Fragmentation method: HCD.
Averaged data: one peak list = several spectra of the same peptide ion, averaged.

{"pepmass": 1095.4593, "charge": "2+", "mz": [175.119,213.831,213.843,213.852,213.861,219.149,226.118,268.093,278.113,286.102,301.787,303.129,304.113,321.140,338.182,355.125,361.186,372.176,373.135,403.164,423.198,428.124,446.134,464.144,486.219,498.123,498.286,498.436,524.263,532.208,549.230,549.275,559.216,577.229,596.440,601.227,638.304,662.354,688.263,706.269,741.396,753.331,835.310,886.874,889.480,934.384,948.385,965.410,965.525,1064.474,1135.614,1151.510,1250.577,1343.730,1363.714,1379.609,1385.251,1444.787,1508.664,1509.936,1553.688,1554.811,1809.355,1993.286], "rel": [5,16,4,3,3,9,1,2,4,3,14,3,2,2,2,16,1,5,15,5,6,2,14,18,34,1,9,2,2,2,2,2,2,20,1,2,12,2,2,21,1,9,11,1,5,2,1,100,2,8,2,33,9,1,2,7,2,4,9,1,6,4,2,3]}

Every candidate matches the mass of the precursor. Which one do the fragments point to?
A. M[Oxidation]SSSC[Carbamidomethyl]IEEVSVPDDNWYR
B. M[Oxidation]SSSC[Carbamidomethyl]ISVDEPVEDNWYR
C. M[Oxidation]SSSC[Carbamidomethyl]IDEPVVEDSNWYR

Answer: A
The number of matched b and y ions is 11 for A, 6 for B and 5 for C.

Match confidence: 99%
Fragment matches: 175.119 -> y1 +R, 338.182 -> y2 +Y, 524.263 -> y3 +W, 638.304 -> y4 +N, 753.331 -> y5 +D, 965.410 -> y7 +PD, 1064.474 -> y8 +V, 1151.510 -> y9 +S, 1250.577 -> y10 +V, 1379.609 -> y11 +E, 1508.664 -> y12 +E, 948.385 -> y7-17, 372.176 -> internal IEE, 403.164 -> internal C[Carbamidomethyl]IE, 532.208 -> internal C[Carbamidomethyl]IEE